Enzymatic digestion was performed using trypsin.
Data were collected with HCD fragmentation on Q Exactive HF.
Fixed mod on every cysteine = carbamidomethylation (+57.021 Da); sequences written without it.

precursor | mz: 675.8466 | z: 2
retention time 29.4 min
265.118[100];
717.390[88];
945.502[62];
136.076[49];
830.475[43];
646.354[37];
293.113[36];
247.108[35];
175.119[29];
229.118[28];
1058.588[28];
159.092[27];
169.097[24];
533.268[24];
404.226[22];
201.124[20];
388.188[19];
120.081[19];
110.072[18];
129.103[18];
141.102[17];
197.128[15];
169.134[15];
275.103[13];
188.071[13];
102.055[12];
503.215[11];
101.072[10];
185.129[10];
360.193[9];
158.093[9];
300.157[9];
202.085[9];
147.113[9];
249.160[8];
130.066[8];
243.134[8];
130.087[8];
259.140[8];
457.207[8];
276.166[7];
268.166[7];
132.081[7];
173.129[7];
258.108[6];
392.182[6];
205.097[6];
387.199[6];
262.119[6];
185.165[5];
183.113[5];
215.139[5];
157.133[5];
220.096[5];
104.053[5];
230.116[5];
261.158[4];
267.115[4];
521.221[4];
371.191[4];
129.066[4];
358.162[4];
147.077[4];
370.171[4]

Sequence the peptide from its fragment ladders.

The 2+ precursor ion, m/z 675.8466, has neutral mass 1349.679 Da.

Beginning at water plus a proton (19.018), read the y ions from the C-terminus:
y1 175.119: +156.101 = R
y2 276.166: +101.047 = T
y3 404.226: +128.060 = Q
y4 533.268: +129.042 = E
y5 646.354: +113.086 = L/I
y6 717.390: +71.036 = A
y7 830.475: +113.085 = L/I
y8 945.502: +115.027 = D
y9 1058.588: +113.086 = L/I
Subtracting the last y ion from MH+: 292.10 = a gap that could be E + Y

b series (read from the N-terminus; start 1.007, a proton):
b2 293.113: +292.106 = a gap that could be E + Y
b4 521.221: +228.108 = a gap that could be D + L/I, or E + V, or M + P

That gives (292.106 Da)LDLALEQTR; these steps do not settle the rest. I and L are not distinguished.

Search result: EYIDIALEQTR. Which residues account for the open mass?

292.106 = EY (calculated 292.106)
Calculated mass 1349.683 Da; observed 1349.679 Da.

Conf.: confident
Identified fragments:
y1	175.119
y2	276.166
y3	404.226
y4	533.268
y5	646.354
y6	717.390
y7	830.475
y8	945.502
y9	1058.588
b2	293.113
b4	521.221
y1-NH3	158.093
y2-NH3	259.140
y3-NH3	387.199
b2-H2O	275.103
b3-H2O	388.188
b4-H2O	503.215
a1	102.055
a2	265.118
internal-IA-CO	157.133
internal-IA	185.129
internal-ID-CO	201.124
internal-LE-CO	215.139
internal-ID	229.118
internal-QT	230.116
internal-LE	243.134
internal-EQ	258.108
internal-DIA	300.157
internal-LEQ	371.191
internal-YID	392.182
Q immonium	101.072
Y immonium	136.076